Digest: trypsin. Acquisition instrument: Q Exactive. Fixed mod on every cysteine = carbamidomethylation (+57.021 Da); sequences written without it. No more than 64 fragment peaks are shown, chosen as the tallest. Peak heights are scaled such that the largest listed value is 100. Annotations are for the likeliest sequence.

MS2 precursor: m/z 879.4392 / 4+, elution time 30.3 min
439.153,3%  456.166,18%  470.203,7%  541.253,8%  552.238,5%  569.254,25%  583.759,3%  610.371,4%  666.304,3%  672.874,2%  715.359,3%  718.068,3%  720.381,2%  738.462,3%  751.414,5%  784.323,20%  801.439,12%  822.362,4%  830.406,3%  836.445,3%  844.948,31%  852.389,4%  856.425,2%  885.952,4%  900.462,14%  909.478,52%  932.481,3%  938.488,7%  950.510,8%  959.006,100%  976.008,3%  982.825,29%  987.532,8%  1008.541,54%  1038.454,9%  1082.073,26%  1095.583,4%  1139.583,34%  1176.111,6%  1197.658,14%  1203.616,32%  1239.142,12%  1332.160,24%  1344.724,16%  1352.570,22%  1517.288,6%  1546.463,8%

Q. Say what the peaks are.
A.
610.371  y6
738.462  y7
1197.658  y11
1344.724  y12
672.874  y12++
801.439  y15++
844.948  y16++
909.478  y17++
959.006  y18++
1008.541  y19++
1082.073  y20++
1139.583  y21++
1203.616  y23++
1239.142  y24++
1332.160  y26++
982.825  y28+++
456.166  b4
569.254  b5
666.304  b6
852.389  b7
1038.454  b9
1352.570  b13
836.445  y16-NH3++
900.462  y17-H2O++
950.510  y18-NH3++
439.153  b4-NH3
552.238  b5-NH3
470.203  int. PWGE

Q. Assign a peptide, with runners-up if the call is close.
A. NPEDIPWGEAGADFVVESTGVFTDKDKAAAHLK
Estimated confidence: 0.90

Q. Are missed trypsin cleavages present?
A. Missed after K25 and K27; count 2.

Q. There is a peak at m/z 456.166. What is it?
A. The annotation at m/z 456.166 is b4, which stands for the first 4 residues (NPED), charge 1+.